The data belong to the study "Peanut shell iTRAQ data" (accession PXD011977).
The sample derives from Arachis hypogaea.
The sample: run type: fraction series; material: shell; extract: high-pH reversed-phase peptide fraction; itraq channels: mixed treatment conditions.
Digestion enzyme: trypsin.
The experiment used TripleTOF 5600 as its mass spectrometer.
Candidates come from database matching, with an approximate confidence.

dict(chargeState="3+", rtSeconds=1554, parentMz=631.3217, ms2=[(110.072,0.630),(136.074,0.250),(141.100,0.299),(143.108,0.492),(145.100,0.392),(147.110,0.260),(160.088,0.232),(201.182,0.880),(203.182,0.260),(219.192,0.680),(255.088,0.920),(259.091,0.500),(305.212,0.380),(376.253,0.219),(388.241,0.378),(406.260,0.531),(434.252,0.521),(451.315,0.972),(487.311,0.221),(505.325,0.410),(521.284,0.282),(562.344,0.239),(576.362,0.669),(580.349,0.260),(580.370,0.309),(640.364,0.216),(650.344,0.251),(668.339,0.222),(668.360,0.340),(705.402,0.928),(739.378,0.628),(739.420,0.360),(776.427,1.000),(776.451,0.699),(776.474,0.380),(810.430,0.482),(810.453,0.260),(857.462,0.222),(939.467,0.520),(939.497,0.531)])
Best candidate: [+304.2054]-ESFAAEMELEK[+304.2054]
Posterior probability: 0.99
Modifications: an iTRAQ 8-plex tag on the N-terminus and an iTRAQ 8-plex tag on K11; Molecular formula: C69[13C]14H134N18[15N]2O27S; Calculated monoisotopic mass: 1890.9858 Da; Precursor error: -22.5 ppm; Bonds covered: 5 of 10; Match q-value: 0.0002; Observed mass: 1890.943 Da; Stretches of unproven order: F3-A5, M7-E10
Assignments:
y1: 451.32
a1: 406.26
b1: 434.25
b6: 939.47
b5: 810.43
tag ion: 305.21
b2: 521.28
b3-H2O: 650.34
y2-H2O: 562.34
a3: 640.36